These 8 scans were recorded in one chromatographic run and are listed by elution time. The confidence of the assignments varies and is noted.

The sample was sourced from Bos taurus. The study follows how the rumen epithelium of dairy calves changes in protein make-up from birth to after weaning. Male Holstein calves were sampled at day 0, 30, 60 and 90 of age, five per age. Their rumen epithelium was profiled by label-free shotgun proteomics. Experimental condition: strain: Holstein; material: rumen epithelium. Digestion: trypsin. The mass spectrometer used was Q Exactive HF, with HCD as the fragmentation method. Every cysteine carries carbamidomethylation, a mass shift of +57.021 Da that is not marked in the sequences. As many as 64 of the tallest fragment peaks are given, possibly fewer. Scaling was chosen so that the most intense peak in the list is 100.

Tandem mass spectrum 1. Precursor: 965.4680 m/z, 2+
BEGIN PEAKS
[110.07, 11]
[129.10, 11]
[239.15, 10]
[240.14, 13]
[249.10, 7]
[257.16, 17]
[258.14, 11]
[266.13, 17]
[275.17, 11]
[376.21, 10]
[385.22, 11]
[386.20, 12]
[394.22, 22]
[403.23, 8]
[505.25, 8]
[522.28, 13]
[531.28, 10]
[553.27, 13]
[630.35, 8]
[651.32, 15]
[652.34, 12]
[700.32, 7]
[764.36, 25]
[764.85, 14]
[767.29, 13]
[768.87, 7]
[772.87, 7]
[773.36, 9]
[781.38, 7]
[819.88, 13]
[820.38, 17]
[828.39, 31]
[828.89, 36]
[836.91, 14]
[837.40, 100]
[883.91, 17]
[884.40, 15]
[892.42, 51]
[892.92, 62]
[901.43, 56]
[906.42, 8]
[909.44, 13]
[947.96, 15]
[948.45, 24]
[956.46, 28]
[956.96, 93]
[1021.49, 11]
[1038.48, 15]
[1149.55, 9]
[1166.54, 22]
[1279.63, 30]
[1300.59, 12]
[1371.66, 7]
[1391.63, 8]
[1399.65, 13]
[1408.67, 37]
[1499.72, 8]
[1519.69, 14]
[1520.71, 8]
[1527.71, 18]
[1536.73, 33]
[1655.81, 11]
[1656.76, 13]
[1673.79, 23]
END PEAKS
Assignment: KQHQELQEQEVQQQK, carrying a sodium ion in place of a proton (+21.982 Da) at an undetermined site
Estimated probability: 90%
Source protein: IVL protein (IVL, A6QNU2)
Peak labels: 110.07 = immonium H, 129.10 = y1-H2O+, 239.15 = b2-H2O+, 240.14 = b2-NH3+, 257.16 = b2+, 258.14 = y2-NH3+, 266.13 = internal QH, 275.17 = y2+, 376.21 = b3-H2O+, 385.22 = y3-H2O+, 386.20 = y3-NH3+, 394.22 = b3+, 403.23 = y3+, 505.25 = b4-NH3+, 522.28 = b4+, 531.28 = y4+, 630.35 = y5+, 651.32 = b5+, 700.32 = b11++, 764.36 = b12++, 768.87 = y12++, 781.38 = y6+, 819.88 = b13-NH3++, 820.38 = b13-NH3++ M+1, 828.39 = b13++, 828.89 = y13-NH3++, 837.40 = y13++, 883.91 = b14-NH3++, 892.42 = b14++, 892.92 = y14-NH3++, 901.43 = y14++, 909.44 = y7+, 956.46 = prec-H2O++, 956.96 = prec-NH3++, 1021.49 = b8+, 1038.48 = y8+, 1149.55 = b9+, 1166.54 = y9+, 1279.63 = y10+, 1300.59 = b10+, 1371.66 = a11+, 1391.63 = y11-NH3+, 1399.65 = b11+, 1408.67 = y11+, 1499.72 = a12+, 1519.69 = y12-NH3+, 1527.71 = b12+, 1536.73 = y12+, 1656.76 = y13-NH3+, 1673.79 = y13+

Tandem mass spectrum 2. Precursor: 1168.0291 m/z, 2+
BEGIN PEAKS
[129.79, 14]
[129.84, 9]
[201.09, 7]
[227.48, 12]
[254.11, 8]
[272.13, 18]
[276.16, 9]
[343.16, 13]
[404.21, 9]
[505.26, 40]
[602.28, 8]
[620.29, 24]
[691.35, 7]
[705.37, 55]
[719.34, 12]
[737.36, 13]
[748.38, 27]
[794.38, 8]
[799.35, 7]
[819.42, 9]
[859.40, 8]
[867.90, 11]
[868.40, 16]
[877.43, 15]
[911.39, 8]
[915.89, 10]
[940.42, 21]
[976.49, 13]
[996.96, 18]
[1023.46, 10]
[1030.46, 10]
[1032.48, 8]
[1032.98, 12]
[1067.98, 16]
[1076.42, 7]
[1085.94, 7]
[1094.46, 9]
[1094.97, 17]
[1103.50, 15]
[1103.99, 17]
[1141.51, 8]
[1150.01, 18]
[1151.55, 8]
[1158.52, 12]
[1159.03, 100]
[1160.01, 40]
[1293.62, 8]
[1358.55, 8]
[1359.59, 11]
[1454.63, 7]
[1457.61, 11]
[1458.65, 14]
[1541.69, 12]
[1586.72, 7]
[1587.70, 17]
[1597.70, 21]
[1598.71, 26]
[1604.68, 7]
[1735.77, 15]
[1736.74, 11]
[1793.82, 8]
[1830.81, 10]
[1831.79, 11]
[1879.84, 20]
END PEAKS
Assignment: EAAALGSHGSCSTEVEKDTQEK via the M+1 peak
Estimated probability: 99%
Theoretical neutral mass: 2333.0441 Da; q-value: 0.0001; Source protein: V-type proton ATPase subunit G 1 (ATP6V1G1, P79251)
Peak labels: 201.09 = b2+, 254.11 = b3-H2O+, 272.13 = b3+, 276.16 = y2+, 343.16 = b4+, 404.21 = y3+, 505.26 = y4+, 602.28 = y5-H2O+, 620.29 = y5+, 719.34 = b8-H2O+, 737.36 = b8+, 748.38 = y6+, 794.38 = b9+, 799.35 = y14++, 867.90 = y15++, 868.40 = y15++ M+1, 877.43 = y7+, 911.39 = y16++, 976.49 = y8+, 1023.46 = y19-NH3++, 1094.46 = b21++, 1094.97 = b21++ M+1, 1158.52 = prec-H2O++, 1159.03 = prec-NH3++, 1293.62 = y11+, 1358.55 = b14+, 1457.61 = b15+, 1597.70 = y14+, 1598.71 = y14+ M+1

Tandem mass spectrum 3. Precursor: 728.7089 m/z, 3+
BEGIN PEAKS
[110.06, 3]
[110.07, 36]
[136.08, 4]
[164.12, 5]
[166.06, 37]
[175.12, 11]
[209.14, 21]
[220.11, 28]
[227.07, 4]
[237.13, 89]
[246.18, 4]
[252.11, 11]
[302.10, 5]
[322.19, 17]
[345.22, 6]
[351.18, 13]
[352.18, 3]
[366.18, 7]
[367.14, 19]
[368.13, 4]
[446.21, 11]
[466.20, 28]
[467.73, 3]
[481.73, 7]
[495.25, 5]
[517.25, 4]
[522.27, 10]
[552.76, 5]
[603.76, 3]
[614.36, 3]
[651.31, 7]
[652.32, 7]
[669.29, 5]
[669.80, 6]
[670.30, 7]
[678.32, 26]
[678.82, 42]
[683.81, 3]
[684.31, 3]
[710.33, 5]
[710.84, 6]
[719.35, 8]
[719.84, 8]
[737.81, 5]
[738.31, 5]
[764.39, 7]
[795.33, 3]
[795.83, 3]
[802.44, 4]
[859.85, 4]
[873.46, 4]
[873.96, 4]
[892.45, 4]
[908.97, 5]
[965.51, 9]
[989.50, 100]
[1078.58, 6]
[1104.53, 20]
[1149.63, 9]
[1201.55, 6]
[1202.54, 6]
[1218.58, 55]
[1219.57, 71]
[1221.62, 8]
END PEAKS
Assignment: IDHAGFSPHAAIYSTRPDVK via the M+2 peak
Estimated probability: 90%
Theoretical neutral mass: 2181.0967 Da; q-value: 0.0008; Source protein: Adducin 3 (ADD3, A0A3Q1NDE1)
Peak labels: 110.07 = immonium H, 136.08 = immonium Y, 246.18 = y2+, 366.18 = b3+, 481.73 = b9++, 517.25 = b10++, 552.76 = b11++, 614.36 = y5+, 710.33 = b7-H2O+, 802.44 = y7+, 873.46 = y16++, 873.96 = y16++ M+1, 908.97 = y17++, 965.51 = y8+, 1078.58 = y9+, 1104.53 = b11+, 1149.63 = y10+

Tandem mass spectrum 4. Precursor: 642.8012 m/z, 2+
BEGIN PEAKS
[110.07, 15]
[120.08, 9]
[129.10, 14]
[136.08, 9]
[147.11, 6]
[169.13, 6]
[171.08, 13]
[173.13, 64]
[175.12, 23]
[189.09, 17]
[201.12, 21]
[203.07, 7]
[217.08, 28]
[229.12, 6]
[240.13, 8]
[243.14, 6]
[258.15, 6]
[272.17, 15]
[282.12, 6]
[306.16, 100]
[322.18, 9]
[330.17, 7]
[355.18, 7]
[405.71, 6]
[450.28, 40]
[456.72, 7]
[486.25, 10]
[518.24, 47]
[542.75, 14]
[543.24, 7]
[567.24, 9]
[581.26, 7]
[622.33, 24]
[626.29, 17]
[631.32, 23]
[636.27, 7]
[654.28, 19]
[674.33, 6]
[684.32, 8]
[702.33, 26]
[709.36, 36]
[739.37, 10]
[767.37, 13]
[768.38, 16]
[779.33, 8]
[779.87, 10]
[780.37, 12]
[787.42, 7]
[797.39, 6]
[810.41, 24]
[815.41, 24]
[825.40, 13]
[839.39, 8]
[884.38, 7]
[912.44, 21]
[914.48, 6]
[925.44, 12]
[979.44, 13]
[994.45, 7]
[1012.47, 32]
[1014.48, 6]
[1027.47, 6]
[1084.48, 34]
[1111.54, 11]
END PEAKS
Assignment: SLGDSGHLPDMR
Estimated probability: 99%
Theoretical neutral mass: 1283.5928 Da; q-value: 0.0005; Source protein: Plakophilin-3 (PKP3, Q08DQ0)
Peak labels: 110.07 = immonium H, 173.13 = a2+, 175.12 = y1+, 201.12 = b2+, 203.07 = internal DS, 240.13 = b3-H2O+, 258.15 = b3+, 282.12 = internal SGH, 306.16 = y2+, 456.72 = y8++, 518.24 = y4+, 542.75 = y10++, 626.29 = a7+, 631.32 = y5+, 636.27 = b7-H2O+, 654.28 = b7+, 739.37 = a8+, 767.37 = b8+, 768.38 = y6+, 825.40 = y7+, 912.44 = y8+, 979.44 = b10+, 1027.47 = y9+, 1084.48 = y10+

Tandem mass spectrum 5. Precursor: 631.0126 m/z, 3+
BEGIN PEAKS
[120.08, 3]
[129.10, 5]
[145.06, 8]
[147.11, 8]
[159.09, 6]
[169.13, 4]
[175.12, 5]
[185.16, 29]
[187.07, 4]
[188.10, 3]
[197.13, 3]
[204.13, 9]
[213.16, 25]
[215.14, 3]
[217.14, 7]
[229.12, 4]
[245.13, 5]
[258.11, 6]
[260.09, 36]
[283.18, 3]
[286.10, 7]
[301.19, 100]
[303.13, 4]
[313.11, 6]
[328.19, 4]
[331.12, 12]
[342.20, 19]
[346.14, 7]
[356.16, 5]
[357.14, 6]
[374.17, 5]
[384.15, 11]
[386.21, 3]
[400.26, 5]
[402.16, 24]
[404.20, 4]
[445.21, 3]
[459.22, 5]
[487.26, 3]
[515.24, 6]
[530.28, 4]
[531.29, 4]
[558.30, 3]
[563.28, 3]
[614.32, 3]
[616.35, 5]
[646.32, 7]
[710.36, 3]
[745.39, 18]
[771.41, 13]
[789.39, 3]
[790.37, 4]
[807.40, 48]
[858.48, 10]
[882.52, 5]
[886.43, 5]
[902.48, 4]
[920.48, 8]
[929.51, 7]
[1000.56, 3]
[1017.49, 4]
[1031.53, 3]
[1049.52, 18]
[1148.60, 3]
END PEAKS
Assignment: LEQQVAGGPGAGGPQLAALR via the M+1 peak
Estimated probability: 35%
Also possible: SSAGAGRVSLAFGGSLAARR, probability 10%
Peak labels (first sequence): 175.12 = y1+, 215.14 = a2+, 882.52 = y9+

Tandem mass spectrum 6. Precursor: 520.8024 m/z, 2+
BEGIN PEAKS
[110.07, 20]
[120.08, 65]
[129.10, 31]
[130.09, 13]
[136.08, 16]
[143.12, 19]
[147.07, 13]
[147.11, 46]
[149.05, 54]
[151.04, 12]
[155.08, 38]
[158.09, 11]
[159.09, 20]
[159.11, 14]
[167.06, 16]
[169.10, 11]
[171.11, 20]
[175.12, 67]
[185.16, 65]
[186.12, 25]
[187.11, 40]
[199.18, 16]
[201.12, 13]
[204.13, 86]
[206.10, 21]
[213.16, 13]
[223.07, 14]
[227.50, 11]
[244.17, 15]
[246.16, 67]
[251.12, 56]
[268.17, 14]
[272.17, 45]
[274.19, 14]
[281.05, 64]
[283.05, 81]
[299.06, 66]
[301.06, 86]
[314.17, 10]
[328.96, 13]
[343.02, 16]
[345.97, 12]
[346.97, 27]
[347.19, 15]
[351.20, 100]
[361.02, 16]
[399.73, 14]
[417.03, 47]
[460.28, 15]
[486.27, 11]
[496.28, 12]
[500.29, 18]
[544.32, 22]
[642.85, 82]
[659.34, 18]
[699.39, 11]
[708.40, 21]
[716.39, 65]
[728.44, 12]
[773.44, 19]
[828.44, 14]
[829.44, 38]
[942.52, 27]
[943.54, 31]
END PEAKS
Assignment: PGLAELIAEK
Estimated probability: 85%
Theoretical neutral mass: 1039.5914 Da; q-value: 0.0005; Source protein: Glycogen phosphorylase, liver form (PYGL, Q0VCM4)
Peak labels: 129.10 = y1-H2O+, 130.09 = y1-NH3+, 147.11 = y1+, 155.08 = b2+, 268.17 = b3+, 347.19 = y3+, 460.28 = y4+, 773.44 = y7+, 943.54 = y9+

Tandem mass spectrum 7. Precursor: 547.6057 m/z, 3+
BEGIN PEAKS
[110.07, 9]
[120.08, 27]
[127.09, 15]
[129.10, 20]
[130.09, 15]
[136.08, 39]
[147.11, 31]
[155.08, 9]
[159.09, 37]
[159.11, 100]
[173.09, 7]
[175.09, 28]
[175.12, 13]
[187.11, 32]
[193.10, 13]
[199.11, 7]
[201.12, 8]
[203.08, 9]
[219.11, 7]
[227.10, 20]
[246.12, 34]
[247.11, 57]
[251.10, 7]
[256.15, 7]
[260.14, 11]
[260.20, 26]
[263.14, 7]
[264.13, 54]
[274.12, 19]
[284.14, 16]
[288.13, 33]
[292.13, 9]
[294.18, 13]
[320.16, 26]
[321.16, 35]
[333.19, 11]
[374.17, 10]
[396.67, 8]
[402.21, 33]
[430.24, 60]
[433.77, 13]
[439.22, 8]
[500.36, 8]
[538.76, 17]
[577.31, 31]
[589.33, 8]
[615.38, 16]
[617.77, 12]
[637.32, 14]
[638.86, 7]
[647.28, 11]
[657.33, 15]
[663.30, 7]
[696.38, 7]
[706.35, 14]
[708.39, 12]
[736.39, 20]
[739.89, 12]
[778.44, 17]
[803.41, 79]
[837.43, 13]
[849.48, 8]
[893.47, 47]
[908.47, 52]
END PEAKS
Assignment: KRS(+79.97)PNELVDDLFK
Estimated probability: 75%
Peak labels: 120.08 = immonium F, 129.10 = y1-H2O+, 130.09 = y1-NH3+, 147.11 = y1+, 294.18 = y2+, 396.67 = b6++, 617.77 = b10++, 637.32 = y5+, 663.30 = b5+, 736.39 = y6+, 849.48 = y7+

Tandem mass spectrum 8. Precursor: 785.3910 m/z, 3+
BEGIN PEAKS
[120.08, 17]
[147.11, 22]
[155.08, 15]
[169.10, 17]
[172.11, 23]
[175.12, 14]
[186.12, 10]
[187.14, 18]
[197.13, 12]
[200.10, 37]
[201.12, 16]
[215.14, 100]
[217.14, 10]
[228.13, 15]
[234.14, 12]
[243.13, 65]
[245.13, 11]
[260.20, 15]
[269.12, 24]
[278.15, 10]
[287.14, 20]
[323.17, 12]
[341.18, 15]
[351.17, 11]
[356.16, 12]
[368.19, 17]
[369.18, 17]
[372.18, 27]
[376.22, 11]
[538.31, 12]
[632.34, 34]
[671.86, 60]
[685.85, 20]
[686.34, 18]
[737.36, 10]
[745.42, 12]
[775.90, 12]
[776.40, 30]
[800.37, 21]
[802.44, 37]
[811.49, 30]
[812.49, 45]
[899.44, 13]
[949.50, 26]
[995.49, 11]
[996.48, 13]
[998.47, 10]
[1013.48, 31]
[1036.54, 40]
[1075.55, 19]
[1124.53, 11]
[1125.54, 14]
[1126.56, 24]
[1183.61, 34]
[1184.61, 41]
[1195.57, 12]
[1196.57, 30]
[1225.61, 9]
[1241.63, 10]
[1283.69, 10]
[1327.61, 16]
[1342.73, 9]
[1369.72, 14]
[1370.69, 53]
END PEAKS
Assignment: KFVHEKEIM(+15.99)AEDDQVFLMK via the M+1 peak
Estimated probability: 85%
Theoretical neutral mass: 2352.1494 Da; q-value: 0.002; Source protein: Dynein light intermediate chain (DYNC1LI1, A0AAA9T781)
Peak labels: 120.08 = immonium F, 147.11 = y1+, 278.15 = y2+, 376.22 = b6-H2O++, 538.31 = y4+, 737.36 = b12++, 899.44 = b15-H2O++, 995.49 = y8+, 1124.53 = y9+, 1125.54 = y9+ M+1, 1195.57 = y10+, 1196.57 = y10+ M+1